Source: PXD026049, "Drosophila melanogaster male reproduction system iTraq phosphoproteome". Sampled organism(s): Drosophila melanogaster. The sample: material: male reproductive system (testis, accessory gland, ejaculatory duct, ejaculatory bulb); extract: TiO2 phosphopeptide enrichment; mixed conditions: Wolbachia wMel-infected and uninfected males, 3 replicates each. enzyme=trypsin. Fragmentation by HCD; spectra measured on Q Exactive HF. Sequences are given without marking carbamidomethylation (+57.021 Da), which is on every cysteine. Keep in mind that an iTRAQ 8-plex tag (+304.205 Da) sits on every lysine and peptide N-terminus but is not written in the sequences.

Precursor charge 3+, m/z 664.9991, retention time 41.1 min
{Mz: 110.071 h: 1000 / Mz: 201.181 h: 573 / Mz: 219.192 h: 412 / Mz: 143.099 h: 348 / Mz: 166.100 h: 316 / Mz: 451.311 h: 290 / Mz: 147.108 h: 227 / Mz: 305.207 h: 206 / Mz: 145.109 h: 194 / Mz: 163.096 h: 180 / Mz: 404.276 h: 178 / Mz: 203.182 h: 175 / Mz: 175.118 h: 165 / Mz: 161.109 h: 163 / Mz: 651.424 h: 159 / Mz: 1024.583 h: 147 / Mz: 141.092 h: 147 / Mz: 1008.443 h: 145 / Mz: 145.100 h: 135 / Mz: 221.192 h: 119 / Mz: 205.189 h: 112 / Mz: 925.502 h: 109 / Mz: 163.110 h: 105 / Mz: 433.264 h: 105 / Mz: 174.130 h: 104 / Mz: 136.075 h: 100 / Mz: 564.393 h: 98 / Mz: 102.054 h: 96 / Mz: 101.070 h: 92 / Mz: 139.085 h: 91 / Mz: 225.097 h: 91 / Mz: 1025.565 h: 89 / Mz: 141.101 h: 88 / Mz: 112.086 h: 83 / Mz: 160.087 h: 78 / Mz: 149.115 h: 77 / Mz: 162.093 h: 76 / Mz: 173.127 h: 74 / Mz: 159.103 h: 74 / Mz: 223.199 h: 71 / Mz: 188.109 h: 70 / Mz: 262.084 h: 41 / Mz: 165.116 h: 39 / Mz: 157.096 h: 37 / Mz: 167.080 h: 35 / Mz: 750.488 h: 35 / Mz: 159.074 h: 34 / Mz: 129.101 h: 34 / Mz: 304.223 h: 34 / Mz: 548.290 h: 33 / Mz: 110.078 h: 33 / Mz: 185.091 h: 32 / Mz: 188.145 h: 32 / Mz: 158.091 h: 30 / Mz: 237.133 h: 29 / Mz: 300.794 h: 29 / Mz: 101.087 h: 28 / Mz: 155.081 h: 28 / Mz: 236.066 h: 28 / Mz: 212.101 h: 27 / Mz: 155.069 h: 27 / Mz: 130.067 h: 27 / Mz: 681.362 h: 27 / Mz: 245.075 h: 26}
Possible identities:
- QDS(ph)FEDHVSLK (0.99)
Theoretical neutral mass: 1991.9815 Da
Precursor mass error: -3.0 ppm
Backbone bonds with an ion: 6 of 10
Observed mass: 1991.975 Da
Residues whose order the peaks leave open: S3-H7
Assignments: immonium Q at 101.070, immonium E at 102.054, immonium H at 110.071, whole tag at 305.207, b1 at 433.264, y1 at 451.311, b2 at 548.290, y2 at 564.393, y3 at 651.424, y4 at 750.488, b6-H3PO4 at 1008.443